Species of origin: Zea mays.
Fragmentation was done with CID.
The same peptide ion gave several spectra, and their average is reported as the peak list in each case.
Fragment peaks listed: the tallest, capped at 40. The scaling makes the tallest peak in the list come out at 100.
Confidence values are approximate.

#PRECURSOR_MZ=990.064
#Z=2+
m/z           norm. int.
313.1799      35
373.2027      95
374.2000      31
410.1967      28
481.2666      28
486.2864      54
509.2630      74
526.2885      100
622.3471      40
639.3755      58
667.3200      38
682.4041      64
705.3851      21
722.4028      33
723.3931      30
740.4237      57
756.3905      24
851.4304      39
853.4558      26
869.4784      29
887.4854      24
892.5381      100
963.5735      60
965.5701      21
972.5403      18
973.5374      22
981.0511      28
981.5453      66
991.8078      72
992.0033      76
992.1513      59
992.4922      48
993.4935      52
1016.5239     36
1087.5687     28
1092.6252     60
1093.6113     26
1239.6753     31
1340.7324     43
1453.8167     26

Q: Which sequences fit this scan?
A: {"QALNVLTFEAPLPVLPEK": "99%"}

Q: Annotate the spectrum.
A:
mz,ion
313.1799,b3+
373.2027,y3+
374.2000,y3+ M+1
410.1967,b4-NH3+
486.2864,y4+
509.2630,b5-NH3+
526.2885,b5+
622.3471,b6-NH3+
639.3755,b6+
682.4041,y6+
722.4028,b7-H2O+
723.3931,b7-NH3+
740.4237,b7+
869.4784,b8-H2O+
887.4854,b8+
892.5381,y8+
963.5735,y9+
981.0511,parent-H2O++
981.5453,parent-NH3++
1016.5239,b9+
1087.5687,b10+
1092.6252,y10+
1093.6113,y10+ M+1
1239.6753,y11+
1340.7324,y12+
1453.8167,y13+

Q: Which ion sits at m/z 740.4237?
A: The signal at m/z 740.4237 corresponds to b7+, namely the first 7 residues (QALNVLT), charge 1+.

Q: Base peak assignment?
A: m/z 526.2885: b5+, the first 5 residues (QALNV), charge 1+.

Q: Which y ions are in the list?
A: y3, y4, y6, y8, y9, y10, y11, y12 and y13.

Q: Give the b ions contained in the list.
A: b3, b5, b6, b7, b8, b9 and b10.